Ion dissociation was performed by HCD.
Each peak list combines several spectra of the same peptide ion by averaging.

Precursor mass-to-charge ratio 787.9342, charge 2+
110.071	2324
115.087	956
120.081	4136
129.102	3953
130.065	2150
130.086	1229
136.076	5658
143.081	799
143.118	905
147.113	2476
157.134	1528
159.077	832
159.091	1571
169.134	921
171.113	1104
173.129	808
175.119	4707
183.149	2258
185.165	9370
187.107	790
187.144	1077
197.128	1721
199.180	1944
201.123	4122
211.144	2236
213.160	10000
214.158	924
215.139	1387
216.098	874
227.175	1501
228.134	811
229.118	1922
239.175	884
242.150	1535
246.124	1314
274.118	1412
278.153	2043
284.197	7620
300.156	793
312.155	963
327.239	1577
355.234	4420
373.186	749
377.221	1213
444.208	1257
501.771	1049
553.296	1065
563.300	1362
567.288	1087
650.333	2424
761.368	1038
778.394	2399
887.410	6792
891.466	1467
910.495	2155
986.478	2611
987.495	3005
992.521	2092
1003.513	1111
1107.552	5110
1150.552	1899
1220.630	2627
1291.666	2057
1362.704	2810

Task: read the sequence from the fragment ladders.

Neutral mass 1573.854 Da (precursor m/z 787.9342, 2+).

Series: y; read from: C-terminus; start: water plus a proton (19.018):
y1 147.113: +128.095 = K
y2 278.153: +131.040 = M
y3 377.221: +99.068 = V
y4 563.300: +186.079 = W
y5 650.333: +87.033 = S
y6 778.394: +128.061 = Q
y8 992.521: +214.127 = perhaps L/I + T (order unknown)
y9 1107.552: +115.031 = D
y10 1220.630: +113.078 = L/I
y11 1291.666: +71.036 = A
y12 1362.704: +71.038 = A
From the last y ion to the whole peptide (MH+): 212.16 = perhaps L/I + V (order unknown)

b ladder (N-terminus first), start = proton (1.007):
b2 213.160: +212.153 = perhaps L/I + V (order unknown)
b3 284.197: +71.037 = A
b4 355.234: +71.037 = A

That gives [212.153 Da]AALD[214.127 Da]QSWVMK; these steps do not settle the rest. L stands for leucine or isoleucine, which have the same mass.

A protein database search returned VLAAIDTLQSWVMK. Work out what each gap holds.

Gap 212.153 -> VL (212.152)
Gap 214.127 -> TL (214.132)
Peptide mass: 1573.854 Da (calculated).

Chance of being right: 99%
Annotation:
  213.160 b2
  185.165 a2
  284.197 b3
  1107.552 y9
  355.234 b4
  201.123 int(ID-CO)
  129.102 y1-H2O
  1362.704 y12
  1220.630 y10
  147.113 y1
  650.333 y5
  778.394 y6
  992.521 y8
  1291.666 y11
  278.153 y2
  229.118 int(ID)
  197.128 int(TL-H2O)
  327.239 a4
  159.091 imm. W
  242.150 int(LQ)
  274.118 int(SW)
  215.139 int(TL)
  563.300 y4
  246.124 int(SW-CO)
  130.086 y1-NH3
  377.221 y3
  187.144 int(TL-CO)
  761.368 y6-NH3
  115.087 int(AA-CO)
  214.158 int(LQ-CO)
  216.098 int(QS)
  143.081 int(AA)
  300.156 int(AID)
  373.186 int(SWV)